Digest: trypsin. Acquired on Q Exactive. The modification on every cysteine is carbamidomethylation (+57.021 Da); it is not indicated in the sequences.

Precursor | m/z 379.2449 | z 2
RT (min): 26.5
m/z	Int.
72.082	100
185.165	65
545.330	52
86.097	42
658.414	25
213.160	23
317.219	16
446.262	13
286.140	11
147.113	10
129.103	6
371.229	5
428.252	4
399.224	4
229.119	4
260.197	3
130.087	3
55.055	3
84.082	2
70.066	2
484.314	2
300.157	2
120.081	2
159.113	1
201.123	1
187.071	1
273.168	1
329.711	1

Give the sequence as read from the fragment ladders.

A neutral mass of 756.475 Da follows from the precursor at m/z 379.2449 with charge 2+.

The y series is read from the C-terminus and starts from water plus a proton (19.018):
y1 147.113: +128.095 = K
y2 260.197: +113.084 = L/I
y3 317.219: +57.022 = G
y4 446.262: +129.043 = E
y5 545.330: +99.068 = V
y6 658.414: +113.084 = L/I
Subtracting the last y ion from MH+: 99.07 = V

The match is the peptide VLVEGLK. Its calculated mass is 756.475 Da. The mass differences alone cannot distinguish L from I.

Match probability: 0.99
Explained peaks: 72.082 Imm-V | 84.082 Imm-K-NH3 | 86.097 Imm-L/I | 129.103 y1-H2O | 130.087 y1-NH3 | 147.113 y1 | 185.165 a2 | 187.071 internal-EG | 201.123 internal-VE-CO | 213.160 b2 | 229.119 internal-VE | 260.197 y2 | 273.168 y5++ | 286.140 internal-VEG | 300.157 internal-EGL | 317.219 y3 | 329.711 y6++ | 399.224 internal-LVEG | 428.252 y4-H2O | 446.262 y4 | 545.330 y5 | 658.414 y6